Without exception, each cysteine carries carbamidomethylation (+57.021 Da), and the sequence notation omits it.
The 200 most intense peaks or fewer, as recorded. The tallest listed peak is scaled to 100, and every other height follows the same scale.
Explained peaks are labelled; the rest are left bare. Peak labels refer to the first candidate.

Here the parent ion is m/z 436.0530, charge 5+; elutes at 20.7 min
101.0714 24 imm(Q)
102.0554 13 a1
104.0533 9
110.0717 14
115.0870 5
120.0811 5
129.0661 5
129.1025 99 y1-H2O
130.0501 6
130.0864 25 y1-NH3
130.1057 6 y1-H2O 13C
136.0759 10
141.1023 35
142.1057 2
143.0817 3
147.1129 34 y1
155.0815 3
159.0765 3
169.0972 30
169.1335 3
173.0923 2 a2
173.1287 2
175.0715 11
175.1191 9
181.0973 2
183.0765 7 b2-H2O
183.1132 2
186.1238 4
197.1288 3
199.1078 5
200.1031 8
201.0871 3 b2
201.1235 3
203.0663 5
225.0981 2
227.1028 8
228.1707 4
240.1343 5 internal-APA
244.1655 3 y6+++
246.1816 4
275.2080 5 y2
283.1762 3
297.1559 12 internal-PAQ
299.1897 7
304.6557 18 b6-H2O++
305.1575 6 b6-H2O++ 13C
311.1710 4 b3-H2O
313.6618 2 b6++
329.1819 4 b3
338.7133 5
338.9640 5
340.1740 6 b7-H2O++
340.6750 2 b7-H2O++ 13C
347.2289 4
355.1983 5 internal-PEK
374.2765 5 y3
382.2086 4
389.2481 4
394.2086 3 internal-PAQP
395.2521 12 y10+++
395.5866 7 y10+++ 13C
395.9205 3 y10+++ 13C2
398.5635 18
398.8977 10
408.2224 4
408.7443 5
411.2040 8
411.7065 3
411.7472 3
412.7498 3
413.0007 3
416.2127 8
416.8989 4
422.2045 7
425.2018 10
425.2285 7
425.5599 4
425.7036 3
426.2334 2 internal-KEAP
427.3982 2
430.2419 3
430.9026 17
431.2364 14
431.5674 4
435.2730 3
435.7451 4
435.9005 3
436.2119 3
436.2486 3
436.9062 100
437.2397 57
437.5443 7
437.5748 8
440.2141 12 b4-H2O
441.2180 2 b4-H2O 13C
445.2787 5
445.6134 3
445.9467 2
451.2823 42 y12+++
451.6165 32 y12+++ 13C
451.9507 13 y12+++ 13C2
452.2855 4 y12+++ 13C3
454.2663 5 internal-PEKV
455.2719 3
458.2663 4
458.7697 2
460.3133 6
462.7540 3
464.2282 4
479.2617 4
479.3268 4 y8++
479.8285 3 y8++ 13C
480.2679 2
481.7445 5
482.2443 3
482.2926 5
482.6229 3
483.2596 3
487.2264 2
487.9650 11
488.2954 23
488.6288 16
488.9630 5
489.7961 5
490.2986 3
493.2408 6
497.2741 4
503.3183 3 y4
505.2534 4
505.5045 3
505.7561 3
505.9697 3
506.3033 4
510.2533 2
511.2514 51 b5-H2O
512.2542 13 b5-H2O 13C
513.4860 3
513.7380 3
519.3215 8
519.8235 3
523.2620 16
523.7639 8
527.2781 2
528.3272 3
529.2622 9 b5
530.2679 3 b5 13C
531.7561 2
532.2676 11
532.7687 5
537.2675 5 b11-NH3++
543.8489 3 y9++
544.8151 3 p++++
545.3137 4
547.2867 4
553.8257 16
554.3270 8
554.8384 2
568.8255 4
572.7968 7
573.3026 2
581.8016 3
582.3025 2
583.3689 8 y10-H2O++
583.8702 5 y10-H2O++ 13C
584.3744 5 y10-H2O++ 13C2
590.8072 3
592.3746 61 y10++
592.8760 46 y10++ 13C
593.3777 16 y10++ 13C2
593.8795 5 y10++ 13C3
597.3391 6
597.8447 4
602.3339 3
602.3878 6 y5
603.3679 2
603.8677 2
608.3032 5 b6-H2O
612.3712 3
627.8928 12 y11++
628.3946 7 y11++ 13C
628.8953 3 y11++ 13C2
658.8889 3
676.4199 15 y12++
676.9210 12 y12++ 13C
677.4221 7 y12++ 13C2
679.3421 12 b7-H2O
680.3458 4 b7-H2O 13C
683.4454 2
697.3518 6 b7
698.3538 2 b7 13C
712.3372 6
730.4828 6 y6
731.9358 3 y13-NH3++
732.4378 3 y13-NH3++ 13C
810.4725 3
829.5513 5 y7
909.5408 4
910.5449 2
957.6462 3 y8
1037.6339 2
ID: EAKEAPAQPAPEKVKVEVKK (prob. 99%)
Mods: none; Formula: C97H166N26O30; Calculated mass: 2175.2263 Da; Cleavages seen: 17 of 19; Protein match: Splicing factor 3A subunit 2 (SF3A2, Q15428); Neutral mass: 2175.229 Da; Residues whose order the peaks leave open: E1-A2, E4-A5

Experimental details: In terms of species, the sample is from Homo sapiens. Conditions of this sample: strain: K562; material: nuclear fraction; extract: total protein; method: nanoLC-MS/MS Q Exactive Plus, data-dependent. Protease: trypsin. Fragmented by HCD.